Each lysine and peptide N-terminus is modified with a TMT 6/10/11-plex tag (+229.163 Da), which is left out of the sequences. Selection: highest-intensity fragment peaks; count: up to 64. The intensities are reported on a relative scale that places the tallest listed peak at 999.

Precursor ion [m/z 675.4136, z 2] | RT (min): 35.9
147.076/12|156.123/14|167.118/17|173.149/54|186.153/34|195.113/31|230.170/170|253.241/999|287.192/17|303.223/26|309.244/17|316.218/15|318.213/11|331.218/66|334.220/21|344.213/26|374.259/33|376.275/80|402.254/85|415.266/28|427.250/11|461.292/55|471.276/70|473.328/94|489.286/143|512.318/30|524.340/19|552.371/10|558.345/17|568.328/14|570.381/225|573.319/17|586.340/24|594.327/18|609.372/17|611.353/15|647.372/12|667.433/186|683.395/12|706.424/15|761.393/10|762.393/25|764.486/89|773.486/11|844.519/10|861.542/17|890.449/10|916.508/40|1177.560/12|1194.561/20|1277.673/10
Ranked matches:
1) TASPPPPPK - firm
Formula: C57[13C]8H106N12[15N]2O16 | Mass error: +0.5 ppm | Bond coverage: 8 of 8 | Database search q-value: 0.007 | Species: Homo sapiens | Neutral mass: 1348.813 Da | Order not shown by the fragments: none
Labelled peaks: {"167.118": "int. PP-CO", "195.113": "int. PP", "230.170": "intact tag", "303.223": "a1", "331.218": "b1", "334.220": "y4++", "374.259": "a2", "376.275": "y1", "402.254": "b2", "461.292": "a3", "471.276": "b3-H2O", "473.328": "y2", "489.286": "b3", "552.371": "y3-H2O", "558.345": "a4", "568.328": "b4-H2O", "570.381": "y3", "586.340": "b4", "667.433": "y4", "683.395": "b5", "764.486": "y5", "844.519": "y6-NH3", "861.542": "y6"}

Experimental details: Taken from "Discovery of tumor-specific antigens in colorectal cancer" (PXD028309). Species: Homo sapiens. Sample details: material: colon tissue (tumor and matched normal adjacent tissue); clinical group: colorectal cancer patient; extract: MHC class I immunoprecipitation (W6/32); tmt channels: normal adjacent tissue (126) and tumor (127N). For digestion, trypsin was used. Mass spectrometer used: Orbitrap Exploris 480.